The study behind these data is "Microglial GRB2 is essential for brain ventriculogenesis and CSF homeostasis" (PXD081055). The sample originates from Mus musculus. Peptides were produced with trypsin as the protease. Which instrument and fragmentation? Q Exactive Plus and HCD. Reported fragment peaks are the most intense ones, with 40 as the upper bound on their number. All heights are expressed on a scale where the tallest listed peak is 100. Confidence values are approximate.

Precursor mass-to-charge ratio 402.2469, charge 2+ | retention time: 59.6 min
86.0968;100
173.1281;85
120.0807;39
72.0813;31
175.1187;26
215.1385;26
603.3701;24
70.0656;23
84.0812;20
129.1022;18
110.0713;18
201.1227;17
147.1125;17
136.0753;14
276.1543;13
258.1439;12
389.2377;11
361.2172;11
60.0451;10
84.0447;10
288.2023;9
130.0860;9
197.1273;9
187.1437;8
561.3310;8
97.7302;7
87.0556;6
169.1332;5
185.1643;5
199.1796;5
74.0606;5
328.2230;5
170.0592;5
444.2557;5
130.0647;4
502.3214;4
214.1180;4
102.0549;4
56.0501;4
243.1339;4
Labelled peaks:
y1 +K	147.1125
y2 +E	276.1543
y3 +I	389.2377
y4 +L	502.3214
y5 +T	603.3701
b2 +SL	201.1227
y1-18	129.1022
y1-17	130.0860
y2-18	258.1439
a1	60.0451
a2	173.1281
internal LT-28	187.1437
internal LT-18	197.1273
internal LT	215.1385
internal IE	243.1339
internal LTL	328.2230
immonium T	74.0606
immonium E-18	84.0447
immonium K-17	84.0812
immonium L/I	86.0968
immonium E	102.0549
Putative peptide: SLTLIEK - 95%
Modified residues: none; Calculated monoisotopic mass: 802.4800 Da; Mass error: -1.0 ppm; Explained intensity: 64%; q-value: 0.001